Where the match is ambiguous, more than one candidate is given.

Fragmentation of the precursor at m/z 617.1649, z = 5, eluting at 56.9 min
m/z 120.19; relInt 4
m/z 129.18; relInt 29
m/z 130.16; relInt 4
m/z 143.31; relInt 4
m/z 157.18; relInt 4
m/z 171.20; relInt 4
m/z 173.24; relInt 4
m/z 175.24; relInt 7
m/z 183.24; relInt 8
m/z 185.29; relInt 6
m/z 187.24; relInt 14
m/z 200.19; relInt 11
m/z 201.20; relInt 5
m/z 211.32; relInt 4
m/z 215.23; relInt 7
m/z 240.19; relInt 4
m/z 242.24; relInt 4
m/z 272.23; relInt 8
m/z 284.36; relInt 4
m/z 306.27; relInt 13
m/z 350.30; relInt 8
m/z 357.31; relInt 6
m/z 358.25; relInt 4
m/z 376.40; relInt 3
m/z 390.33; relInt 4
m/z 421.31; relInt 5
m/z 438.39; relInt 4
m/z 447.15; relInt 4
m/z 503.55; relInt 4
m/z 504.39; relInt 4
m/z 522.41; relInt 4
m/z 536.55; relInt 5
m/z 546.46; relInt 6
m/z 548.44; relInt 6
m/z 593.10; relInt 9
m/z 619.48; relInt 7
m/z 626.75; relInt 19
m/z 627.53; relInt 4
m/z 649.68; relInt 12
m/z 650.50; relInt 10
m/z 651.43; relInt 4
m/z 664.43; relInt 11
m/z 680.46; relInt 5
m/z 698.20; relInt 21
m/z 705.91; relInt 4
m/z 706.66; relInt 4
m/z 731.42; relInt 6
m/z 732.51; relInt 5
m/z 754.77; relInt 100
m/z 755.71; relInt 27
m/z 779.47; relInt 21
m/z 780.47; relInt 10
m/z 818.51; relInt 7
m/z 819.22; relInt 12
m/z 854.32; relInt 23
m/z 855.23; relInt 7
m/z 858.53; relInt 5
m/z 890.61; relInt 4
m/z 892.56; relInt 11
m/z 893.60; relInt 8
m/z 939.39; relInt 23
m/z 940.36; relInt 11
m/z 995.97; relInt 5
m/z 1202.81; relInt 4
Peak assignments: {"y1-H2O": 157.18, "y1": 175.24, "a2": 185.29, "b4++": 211.32, "y2": 306.27, "b3": 350.30, "b7++": 390.33, "b4": 421.31, "b5": 522.41, "y4": 548.44, "y10++": 593.10, "y17+++": 626.75, "y11++": 649.68, "y18+++": 664.43, "y19+++": 698.20, "y13++": 754.77, "b7": 779.47, "b7 isotope": 780.47, "y14++": 818.51, "y15++ or y23+++": 854.32, "y7": 858.53, "b8": 892.56, "b8 isotope": 893.60, "y17++": 939.39}
What it could be:
#1 VLHATQELVTLGLAKPILIGRPNVIEMR: 99%
Theoretical neutral mass: 3080.7896 Da | Error: -0.5 ppm | Intensity explained: 55% | Backbone bonds with an ion: 16 of 27 | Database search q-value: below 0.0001 | Residues the ladder does not order: V1-H3, Q6-E7, G12-A14, P16-I17, I19-R21, P22-V24, I25-E26

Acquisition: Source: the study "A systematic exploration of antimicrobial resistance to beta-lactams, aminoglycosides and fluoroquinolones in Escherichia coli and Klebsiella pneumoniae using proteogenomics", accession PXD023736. The sample under study is from Escherichia coli. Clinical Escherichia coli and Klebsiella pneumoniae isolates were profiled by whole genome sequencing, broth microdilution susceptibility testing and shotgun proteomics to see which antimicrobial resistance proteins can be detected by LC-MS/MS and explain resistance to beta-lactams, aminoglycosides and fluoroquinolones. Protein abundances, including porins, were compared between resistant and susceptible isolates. Sample conditions: material: cell pellet; medium: Mueller-Hinton II broth; time: overnight culture. Proteins were subjected to digestion with trypsin. Fragmentation was carried out by HCD, with Orbitrap Fusion Lumos as the instrument. Low-resolution MS/MS; allow 0.5 m/z on fragment masses.